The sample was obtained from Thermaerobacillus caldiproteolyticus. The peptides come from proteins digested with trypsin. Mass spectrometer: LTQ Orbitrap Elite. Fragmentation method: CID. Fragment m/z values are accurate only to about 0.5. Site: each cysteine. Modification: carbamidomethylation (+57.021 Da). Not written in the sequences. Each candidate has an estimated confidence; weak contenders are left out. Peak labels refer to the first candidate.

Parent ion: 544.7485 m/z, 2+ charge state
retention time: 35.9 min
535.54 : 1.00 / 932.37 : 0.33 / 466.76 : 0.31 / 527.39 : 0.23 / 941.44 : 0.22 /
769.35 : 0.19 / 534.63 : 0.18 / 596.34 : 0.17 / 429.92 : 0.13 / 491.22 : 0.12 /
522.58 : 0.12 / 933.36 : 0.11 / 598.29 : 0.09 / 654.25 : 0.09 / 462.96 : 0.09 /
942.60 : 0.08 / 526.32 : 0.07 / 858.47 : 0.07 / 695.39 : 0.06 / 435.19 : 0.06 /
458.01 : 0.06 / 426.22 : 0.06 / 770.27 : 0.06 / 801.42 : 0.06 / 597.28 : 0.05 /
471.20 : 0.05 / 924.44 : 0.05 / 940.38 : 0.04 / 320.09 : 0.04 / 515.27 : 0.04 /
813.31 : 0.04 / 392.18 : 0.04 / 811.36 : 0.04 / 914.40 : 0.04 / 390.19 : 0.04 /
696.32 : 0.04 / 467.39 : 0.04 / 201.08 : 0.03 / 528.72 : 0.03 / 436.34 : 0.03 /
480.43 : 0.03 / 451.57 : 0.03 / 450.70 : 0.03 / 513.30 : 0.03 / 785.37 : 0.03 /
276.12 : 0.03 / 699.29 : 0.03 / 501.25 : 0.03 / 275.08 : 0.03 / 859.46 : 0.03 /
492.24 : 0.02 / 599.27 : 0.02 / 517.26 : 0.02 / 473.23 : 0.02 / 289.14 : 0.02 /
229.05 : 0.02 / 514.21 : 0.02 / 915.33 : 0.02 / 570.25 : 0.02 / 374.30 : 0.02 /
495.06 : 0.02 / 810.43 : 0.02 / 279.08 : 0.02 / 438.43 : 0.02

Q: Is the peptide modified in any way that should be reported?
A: No reportable modification.

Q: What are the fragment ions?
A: 276.12 [y(2)+]; 320.09 [b(3)+]; 390.19 [y(3)+]; 435.19 [b(4)+]; 466.76 [y(7)++]; 473.23 [y(4)-H2O+]; 491.22 [y(4)+]; 492.24 [y(4)+ iso1]; 535.54 [precursor-H2O++]; 570.25 [a(5)+]; 598.29 [b(5)+]; 599.27 [b(5)+ iso1]; 654.25 [y(5)+]; 699.29 [b(6)+]; 769.35 [y(6)+]; 770.27 [y(6)+ iso1]; 785.37 [a(7)+]; 813.31 [b(7)+]; 914.40 [y(7)-H2O+]; 924.44 [b(8)-NH3+]; 932.37 [y(7)+]; 933.36 [y(7)+ iso1]; 941.44 [b(8)+]; 942.60 [b(8)+ iso1]

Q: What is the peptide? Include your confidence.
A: GVYDYTNKE
Estimated probability: 99%

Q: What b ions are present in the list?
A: b3, b4, b5, b6, b7 and b8.

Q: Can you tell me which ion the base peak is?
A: The peak at m/z 535.54 comes from precursor-H2O++, that is, the whole peptide after loss of water.

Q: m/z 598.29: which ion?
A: Assignment for m/z 598.29: b(5)+, i.e. the first 5 residues (GVYDY), charge 1+.